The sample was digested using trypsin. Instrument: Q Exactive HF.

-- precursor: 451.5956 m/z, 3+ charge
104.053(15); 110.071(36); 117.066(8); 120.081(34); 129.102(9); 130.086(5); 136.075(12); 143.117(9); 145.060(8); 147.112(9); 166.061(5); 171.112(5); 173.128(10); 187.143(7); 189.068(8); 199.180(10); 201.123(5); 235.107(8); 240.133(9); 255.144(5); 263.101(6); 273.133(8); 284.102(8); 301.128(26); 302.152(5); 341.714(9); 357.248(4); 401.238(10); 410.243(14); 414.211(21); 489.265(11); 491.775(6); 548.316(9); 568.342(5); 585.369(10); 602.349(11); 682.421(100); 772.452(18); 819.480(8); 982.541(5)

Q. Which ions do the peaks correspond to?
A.
- Imm-H, 110.07
- a2, 117.07
- Imm-Y, 136.08
- b2, 145.06
- internal-SI-CO, 173.13
- internal-SI, 201.12
- b3-H2O, 240.13
- y2-NH3, 255.14
- internal-YH-CO, 273.13
- internal-YH, 301.13
- y6++, 341.71
- y7-H2O++, 401.24
- y7++, 410.24
- internal-IYH, 414.21
- y8++, 491.78
- y9++, 548.32
- y5-NH3, 568.34
- y5, 585.37
- y6, 682.42
- y7, 819.48
- y8, 982.54

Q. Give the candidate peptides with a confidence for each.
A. GSIIYHPSILPR
P(correct): 0.99

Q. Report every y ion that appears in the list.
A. y5, y6, y7, y8 and y9.